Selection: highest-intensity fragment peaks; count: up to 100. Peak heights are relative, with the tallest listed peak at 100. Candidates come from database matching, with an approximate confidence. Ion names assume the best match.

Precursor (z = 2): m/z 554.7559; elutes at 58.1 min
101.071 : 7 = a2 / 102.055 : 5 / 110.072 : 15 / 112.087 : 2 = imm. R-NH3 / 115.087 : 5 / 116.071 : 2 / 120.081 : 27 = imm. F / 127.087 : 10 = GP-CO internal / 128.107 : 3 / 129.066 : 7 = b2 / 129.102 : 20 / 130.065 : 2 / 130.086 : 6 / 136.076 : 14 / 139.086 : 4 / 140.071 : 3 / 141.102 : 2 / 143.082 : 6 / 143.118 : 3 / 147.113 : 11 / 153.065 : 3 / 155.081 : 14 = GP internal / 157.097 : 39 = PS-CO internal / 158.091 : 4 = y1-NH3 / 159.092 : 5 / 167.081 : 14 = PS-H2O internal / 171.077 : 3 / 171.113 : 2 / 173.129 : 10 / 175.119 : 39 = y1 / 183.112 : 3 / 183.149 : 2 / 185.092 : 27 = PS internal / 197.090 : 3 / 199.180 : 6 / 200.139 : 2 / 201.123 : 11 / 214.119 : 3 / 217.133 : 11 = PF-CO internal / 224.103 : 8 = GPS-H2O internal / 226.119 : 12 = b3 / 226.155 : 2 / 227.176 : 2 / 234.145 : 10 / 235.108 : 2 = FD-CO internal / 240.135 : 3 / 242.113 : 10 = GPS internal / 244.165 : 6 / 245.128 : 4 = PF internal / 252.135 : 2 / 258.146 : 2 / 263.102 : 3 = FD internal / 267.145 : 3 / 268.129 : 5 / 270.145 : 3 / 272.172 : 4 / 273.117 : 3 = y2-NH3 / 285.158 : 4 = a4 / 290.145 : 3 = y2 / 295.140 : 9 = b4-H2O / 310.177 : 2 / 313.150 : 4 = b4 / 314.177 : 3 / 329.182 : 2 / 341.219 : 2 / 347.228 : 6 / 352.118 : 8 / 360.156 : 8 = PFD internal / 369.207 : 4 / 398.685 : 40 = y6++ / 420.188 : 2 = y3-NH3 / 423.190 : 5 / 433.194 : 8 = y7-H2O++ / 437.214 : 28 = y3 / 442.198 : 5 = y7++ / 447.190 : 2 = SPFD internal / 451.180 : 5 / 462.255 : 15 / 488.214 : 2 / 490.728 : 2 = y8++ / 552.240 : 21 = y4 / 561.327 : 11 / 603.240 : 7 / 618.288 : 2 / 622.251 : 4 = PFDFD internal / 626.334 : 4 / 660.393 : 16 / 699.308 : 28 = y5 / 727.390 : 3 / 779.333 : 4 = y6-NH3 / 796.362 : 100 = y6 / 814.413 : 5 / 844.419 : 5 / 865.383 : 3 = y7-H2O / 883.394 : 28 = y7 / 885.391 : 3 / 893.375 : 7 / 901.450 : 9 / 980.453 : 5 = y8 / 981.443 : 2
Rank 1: AGPSPFDFDR, very strong
Chemical formula: C50H69N13O16
Calculated monoisotopic mass: 1107.4985 Da
Share of listed intensity explained: 63%
Bond coverage: 8 of 9
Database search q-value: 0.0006
Termini: one end was not made by the enzyme
Residues whose order the peaks leave open: A1-G2

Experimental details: The sample under study is from Drosophila melanogaster. Protein cleavage by trypsin. Instrument: Q Exactive; fragmentation: HCD.